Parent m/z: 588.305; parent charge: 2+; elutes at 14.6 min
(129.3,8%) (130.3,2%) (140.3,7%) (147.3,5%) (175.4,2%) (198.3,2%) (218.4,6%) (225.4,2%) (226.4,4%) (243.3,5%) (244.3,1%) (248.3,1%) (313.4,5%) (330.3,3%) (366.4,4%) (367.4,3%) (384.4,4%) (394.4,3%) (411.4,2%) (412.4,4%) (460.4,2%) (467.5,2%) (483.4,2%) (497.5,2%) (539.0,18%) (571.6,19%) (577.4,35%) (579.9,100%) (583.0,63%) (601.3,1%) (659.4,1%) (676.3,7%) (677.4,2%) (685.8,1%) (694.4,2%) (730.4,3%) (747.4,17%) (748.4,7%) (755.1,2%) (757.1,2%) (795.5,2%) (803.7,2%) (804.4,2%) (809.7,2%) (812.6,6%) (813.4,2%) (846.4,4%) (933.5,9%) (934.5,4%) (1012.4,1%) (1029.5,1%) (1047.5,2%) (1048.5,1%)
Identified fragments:
y1 147.3
y2 218.4
b2 243.3
b3 330.3
b4-H2O 411.4
b4-NH3 412.4
y4 460.4
y9 2+ 467.5
y6 676.3
y6 isotope 677.4
y7-NH3 730.4
y7 747.4
y7 isotope 748.4
b8-H2O 812.6
y8 846.4
y9 933.5
y9 isotope 934.5
y10 1047.5
y10 isotope 1048.5
Candidate sequences:
* QNSVADTNKAK, 99%
PTMs: none; Calculated mass: 1174.5942 Da; Intensity explained: 23%; Species: Mus musculus

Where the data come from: The sample comes from Mus musculus. Sample conditions: strain: Swiss; material: brain synaptic membrane fraction; time: postnatal day 15. The protein sample was treated with trypsin for digestion. MS2 spectra: HCD, acquired on Orbitrap Fusion. MS2 resolution: low (0.5 m/z tolerance).